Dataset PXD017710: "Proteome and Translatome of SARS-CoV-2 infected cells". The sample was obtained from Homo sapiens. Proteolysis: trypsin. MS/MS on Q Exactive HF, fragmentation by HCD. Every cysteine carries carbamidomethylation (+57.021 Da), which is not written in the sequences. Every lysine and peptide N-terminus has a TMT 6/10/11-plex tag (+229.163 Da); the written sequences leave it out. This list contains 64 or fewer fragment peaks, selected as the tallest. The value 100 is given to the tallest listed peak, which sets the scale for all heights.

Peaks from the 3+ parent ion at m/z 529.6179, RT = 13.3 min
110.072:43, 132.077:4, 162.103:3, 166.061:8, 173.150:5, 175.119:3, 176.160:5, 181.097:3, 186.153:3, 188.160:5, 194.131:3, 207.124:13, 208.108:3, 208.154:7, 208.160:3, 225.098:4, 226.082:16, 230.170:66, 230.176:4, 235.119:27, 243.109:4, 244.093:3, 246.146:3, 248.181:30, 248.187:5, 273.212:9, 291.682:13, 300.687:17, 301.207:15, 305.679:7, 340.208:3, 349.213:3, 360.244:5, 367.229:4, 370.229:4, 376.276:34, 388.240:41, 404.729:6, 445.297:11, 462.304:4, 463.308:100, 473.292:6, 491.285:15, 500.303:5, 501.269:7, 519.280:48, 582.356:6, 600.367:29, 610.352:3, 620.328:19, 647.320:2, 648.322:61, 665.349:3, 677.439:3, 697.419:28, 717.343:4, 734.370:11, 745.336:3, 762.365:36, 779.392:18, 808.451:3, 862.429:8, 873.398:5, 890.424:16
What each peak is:
ion	m/z
imm H	110.07
int. PH-CO	207.12
int. HS	225.10
int. EN-H2O	226.08
intact tag	230.17
int. PH	235.12
int. NQ	243.11
int. EN	244.09
a1	273.21
y3-H2O++	291.68
y3++	300.69
b1	301.21
y4-H2O++	340.21
y4++	349.21
a2	360.24
b2-H2O	370.23
y1	376.28
b2	388.24
y5-NH3++	404.73
y2-H2O	445.30
y2	463.31
a3	491.29
b3-H2O	501.27
b3	519.28
y3-H2O	582.36
y3	600.37
a4	620.33
b4	648.32
y4	697.42
a5	734.37
b5-NH3	745.34
b5	762.37
y5-NH3	808.45
a6	862.43
b6-NH3	873.40
b6	890.42
Putative peptide: ASMENQPHSK
Estimated probability: 99%
Modifications: only the fixed ones; Formula: C61[13C]8H113N17[15N]2O21S; Monoisotopic mass: 1585.8288 Da; Error: +1.9 ppm; Cleavages seen: 9 of 9; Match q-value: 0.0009; Source protein: Fatty acid CoA ligase Acsl3 (ACSL3, O95573); Location: 266-275; Species: Homo sapiens; Observed mass: 1585.832 Da; Order taken from the database: none